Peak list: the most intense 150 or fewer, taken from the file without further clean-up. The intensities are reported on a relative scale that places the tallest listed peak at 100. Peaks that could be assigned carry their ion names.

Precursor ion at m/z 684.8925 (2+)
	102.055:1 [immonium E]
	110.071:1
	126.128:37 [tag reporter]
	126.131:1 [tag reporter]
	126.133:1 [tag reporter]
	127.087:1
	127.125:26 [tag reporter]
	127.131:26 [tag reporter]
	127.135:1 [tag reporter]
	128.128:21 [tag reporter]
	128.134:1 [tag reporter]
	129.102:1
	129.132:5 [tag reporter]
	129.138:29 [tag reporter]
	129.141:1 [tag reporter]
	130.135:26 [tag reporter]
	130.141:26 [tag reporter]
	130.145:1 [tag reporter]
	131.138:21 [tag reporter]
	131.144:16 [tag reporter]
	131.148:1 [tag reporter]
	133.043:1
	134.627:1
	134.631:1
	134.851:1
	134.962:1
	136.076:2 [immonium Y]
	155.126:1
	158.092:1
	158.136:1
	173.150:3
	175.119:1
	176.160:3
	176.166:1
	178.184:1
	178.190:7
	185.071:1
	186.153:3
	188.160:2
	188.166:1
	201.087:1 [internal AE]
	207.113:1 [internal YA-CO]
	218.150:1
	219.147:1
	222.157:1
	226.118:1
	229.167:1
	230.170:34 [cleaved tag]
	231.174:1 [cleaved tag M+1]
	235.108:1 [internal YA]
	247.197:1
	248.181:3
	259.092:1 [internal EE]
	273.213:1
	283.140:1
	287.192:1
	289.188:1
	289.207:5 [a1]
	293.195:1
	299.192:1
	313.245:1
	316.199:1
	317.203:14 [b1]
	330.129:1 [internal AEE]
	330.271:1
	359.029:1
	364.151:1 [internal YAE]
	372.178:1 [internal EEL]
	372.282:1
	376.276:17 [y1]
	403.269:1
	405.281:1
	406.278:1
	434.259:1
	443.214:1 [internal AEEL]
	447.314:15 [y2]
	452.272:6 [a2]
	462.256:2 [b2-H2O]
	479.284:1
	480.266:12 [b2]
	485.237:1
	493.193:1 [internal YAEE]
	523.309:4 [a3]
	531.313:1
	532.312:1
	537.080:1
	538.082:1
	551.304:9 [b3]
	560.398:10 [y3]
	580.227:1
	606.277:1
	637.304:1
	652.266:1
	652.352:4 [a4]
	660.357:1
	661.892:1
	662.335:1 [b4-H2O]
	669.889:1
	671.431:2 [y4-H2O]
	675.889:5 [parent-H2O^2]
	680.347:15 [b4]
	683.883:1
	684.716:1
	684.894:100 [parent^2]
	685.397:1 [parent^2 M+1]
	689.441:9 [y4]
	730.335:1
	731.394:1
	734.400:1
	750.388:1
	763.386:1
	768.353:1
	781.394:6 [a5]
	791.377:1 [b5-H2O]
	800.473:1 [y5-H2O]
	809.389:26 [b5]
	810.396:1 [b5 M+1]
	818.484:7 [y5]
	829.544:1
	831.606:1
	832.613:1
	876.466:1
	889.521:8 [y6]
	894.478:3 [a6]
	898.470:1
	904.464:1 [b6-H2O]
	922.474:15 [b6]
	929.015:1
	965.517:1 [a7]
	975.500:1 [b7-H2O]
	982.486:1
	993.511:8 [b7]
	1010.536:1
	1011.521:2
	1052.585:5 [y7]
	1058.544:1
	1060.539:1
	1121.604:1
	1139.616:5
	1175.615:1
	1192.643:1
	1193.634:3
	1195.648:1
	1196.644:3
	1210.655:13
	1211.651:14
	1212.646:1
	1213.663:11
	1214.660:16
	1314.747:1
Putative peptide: [TMT6plex]-SYAEELAK[TMT6plex]
Probability correct: 99%
Other possibilities: none found
Mods: a TMT 6/10/11-plex tag on the N-terminus and a TMT 6/10/11-plex tag on K8; Elemental formula: C56[13C]8H103N11[15N]2O19; Calculated mass: 1367.7702 Da; Explained intensity: 82%; Bonds covered: 7 of 7; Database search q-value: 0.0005; Protein match: Very-long-chain 3-oxoacyl-CoA reductase (HSD17B12, Q53GQ0); Protein positions: 65-72; Taxon: Homo sapiens; Precursor neutral mass: 1367.770 Da

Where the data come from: The origin of the sample is Homo sapiens. Proteins were cut into peptides with trypsin. Recorded with HCD fragmentation (instrument: Q Exactive).